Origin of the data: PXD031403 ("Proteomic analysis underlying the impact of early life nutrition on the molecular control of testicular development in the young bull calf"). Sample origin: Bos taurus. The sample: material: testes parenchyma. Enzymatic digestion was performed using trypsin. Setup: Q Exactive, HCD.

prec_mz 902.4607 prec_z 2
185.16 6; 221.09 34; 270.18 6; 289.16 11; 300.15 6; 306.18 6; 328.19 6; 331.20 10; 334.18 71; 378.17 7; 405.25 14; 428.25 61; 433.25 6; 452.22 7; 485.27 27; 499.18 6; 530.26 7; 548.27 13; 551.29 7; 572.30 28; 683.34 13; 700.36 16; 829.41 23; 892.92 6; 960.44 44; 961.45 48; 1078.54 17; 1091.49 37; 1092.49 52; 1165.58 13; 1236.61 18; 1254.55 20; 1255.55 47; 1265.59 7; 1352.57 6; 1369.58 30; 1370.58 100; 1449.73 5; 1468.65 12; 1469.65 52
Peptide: GPSLNVASPESDFGVSLK - 0.60
Measured neutral mass: 1802.907 Da
Peak annotations: 452.22 (b5-17), 551.29 (b6-17), 1078.54 (y10), 1165.58 (y11), 1236.61 (y12), 1449.73 (y14)